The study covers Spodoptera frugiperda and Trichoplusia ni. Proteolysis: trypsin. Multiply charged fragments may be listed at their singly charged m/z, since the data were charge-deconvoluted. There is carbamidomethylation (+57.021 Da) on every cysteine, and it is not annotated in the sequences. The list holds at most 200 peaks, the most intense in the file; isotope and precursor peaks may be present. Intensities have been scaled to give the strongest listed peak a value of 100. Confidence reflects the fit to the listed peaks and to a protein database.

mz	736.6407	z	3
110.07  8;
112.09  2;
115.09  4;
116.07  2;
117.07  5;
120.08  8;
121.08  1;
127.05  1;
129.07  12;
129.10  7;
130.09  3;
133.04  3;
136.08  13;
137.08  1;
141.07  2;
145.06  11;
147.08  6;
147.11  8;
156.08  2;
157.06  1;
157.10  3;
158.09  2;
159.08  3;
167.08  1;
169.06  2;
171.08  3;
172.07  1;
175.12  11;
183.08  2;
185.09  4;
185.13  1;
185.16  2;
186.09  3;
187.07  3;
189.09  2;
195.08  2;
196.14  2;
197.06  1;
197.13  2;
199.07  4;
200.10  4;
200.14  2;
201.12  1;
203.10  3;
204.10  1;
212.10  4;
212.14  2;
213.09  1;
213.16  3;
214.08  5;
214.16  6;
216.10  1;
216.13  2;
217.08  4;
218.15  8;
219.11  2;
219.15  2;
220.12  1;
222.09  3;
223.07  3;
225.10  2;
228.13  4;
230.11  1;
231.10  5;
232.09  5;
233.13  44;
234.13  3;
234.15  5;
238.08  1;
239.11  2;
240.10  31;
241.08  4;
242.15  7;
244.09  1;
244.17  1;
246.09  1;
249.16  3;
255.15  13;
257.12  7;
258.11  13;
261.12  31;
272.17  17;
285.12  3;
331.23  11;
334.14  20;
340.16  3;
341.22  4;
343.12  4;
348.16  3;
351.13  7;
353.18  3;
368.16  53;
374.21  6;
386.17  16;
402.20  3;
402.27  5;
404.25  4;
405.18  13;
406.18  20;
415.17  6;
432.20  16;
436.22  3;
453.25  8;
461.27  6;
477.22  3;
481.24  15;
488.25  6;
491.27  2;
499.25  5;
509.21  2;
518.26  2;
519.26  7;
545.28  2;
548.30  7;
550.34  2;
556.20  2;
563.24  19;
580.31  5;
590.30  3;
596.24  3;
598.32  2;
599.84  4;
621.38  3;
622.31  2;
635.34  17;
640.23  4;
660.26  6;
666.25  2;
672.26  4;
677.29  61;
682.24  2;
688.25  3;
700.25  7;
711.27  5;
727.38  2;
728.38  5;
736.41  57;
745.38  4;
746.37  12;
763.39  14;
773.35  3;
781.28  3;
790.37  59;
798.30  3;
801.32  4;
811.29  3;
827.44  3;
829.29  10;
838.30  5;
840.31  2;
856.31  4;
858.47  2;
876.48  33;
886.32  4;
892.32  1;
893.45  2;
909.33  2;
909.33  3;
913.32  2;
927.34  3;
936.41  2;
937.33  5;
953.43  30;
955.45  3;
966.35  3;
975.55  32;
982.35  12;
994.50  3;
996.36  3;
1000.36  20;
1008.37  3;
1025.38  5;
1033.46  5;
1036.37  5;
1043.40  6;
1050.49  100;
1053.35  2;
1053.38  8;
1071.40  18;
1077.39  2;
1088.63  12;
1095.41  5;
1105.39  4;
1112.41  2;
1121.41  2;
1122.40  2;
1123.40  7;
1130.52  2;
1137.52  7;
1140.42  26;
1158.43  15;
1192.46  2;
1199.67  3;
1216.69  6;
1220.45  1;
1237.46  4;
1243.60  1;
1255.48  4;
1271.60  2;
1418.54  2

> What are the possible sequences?
SGSESDHEGNASPYLNMCPR
Confidence: 99%

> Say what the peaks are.
110.07 is imm(H); 112.09 is imm(R-NH3); 117.07 is a2; 127.05 is b2-H2O; 133.04 is imm(C(cam)); 136.08 is imm(Y); 137.08 is imm(Y) M+1; 141.07 is int AS-H2O; 145.06 is b2; 157.10 is int SP-CO; 158.09 is y1-NH3; 159.08 is int AS; 167.08 is int SP-H2O; 169.06 is int EG-H2O; 172.07 is int GN; 175.12 is y1; 185.09 is int SP; 186.09 is int NA; 187.07 is int EG; 189.09 is int SE-CO; 199.07 is int SE-H2O; 200.14 is int LN-CO; 214.08 is b3-H2O; 217.08 is int SE; 228.13 is int LN; 232.09 is b3; 233.13 is int PY-CO; 234.13 is int PY-CO M+1; 246.09 is int NM; 255.15 is y2-NH3; 261.12 is int PY; 272.17 is y2; 343.12 is b4-H2O; 348.16 is int SPY; 374.21 is int PYL; 415.17 is y3-NH3; 432.20 is y3; 477.22 is y7 2+; 488.25 is int PYLN; 563.24 is y4; 660.26 is y5-NH3; 672.26 is a7; 677.29 is y5; 682.24 is b7-H2O; 700.25 is b7; 773.35 is y6-NH3; 790.37 is y6; 811.29 is b8-H2O; 829.29 is b8; 886.32 is b9; 936.41 is y7-NH3; 953.43 is y7; 982.35 is b10-H2O; 1000.36 is b10; 1033.46 is y8-NH3; 1043.40 is a11; 1050.49 is y8; 1053.38 is b11-H2O; 1071.40 is b11; 1137.52 is y9; 1140.42 is b12-H2O; 1158.43 is b12; 1237.46 is b13-H2O; 1255.48 is b13; 1418.54 is b14

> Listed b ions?
b2, b3, b7, b8, b9, b10, b11, b12, b13 and b14.